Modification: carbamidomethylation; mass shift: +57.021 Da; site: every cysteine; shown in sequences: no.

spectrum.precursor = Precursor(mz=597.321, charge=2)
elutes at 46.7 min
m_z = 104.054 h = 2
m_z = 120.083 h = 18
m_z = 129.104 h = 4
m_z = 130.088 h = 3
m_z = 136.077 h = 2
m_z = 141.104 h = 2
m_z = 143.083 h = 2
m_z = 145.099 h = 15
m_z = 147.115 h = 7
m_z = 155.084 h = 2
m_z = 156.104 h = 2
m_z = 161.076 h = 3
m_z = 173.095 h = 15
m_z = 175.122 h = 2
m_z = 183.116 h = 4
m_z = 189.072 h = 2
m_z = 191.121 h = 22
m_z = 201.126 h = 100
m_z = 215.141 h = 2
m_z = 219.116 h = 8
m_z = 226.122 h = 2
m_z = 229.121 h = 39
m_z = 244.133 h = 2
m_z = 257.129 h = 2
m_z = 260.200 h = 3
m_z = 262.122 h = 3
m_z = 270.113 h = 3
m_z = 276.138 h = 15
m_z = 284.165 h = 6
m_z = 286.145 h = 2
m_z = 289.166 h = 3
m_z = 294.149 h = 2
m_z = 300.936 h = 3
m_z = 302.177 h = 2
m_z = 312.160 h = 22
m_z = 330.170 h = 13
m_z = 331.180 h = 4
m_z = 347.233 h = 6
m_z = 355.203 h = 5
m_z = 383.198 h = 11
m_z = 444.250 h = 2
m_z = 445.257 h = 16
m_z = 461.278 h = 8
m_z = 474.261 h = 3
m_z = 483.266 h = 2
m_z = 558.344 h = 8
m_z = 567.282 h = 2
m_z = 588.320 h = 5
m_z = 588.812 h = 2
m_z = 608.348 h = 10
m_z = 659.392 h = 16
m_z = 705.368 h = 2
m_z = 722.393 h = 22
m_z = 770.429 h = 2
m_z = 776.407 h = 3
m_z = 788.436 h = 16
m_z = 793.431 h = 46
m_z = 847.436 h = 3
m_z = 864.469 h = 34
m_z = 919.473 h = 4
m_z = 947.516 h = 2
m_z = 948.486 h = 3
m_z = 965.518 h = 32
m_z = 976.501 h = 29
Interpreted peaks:
- y1 +K, 147.115
- y2 +L, 260.200
- y3 +S, 347.233
- y4 +N, 461.278
- y5 +F, 608.348
- y6 +N, 722.393
- y7 +A, 793.431
- y8 +A, 864.469
- y9 +T, 965.518
- y9++, 483.266
- b2 +DL, 229.121
- b3 +T, 330.170
- y1-H2O, 129.104
- y1-NH3, 130.088
- y4-NH3, 444.250
- y6-NH3, 705.368
- y7-NH3, 776.407
- y8-NH3, 847.436
- y9-H2O, 947.516
- y9-NH3, 948.486
- y9-H2O++, 474.261
- b3-H2O, 312.160
- b4-H2O, 383.198
- a2, 201.126
- a3, 302.177
- precursor-H2O++, 588.320
- precursor-NH3++, 588.812
- int AA, 143.083
- int TA-CO, 145.099
- int TA-H2O, 155.084
- int TA, 173.095
- int LT, 215.141
- int TAA-H2O, 226.122
- int TAA, 244.133
- int AAN, 257.129
- int NF, 262.122
- immonium F, 120.083
Candidate: DLTAANFNSLK - 99%
Theoretical neutral mass: 1192.6088 Da
Cleavages seen: 9 of 10
Measured neutral mass: 1192.627 Da
Order not shown by the fragments: D1-L2
Looks chimeric with: AFGMETIGVNR, 2+, precursor 597.81. Ions: y1 175.122, b2 219.116, b3 276.138, y2 289.166, y4 445.257, y5 558.344, y6 659.392, y7 788.436, y8 919.473, y9 976.501

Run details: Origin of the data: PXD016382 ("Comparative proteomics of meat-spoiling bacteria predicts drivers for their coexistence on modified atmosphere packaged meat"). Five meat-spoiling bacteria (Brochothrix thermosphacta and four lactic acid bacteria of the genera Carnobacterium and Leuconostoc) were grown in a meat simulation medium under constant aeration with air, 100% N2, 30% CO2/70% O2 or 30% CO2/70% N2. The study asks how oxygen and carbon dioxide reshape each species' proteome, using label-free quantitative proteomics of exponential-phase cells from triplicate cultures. The sample: material: bacterial cells; medium: meat simulation medium; time: exponential growth phase. Peptides were generated by digestion with trypsin. Peptides were fragmented with HCD and the spectra were recorded on Q Exactive HF-X.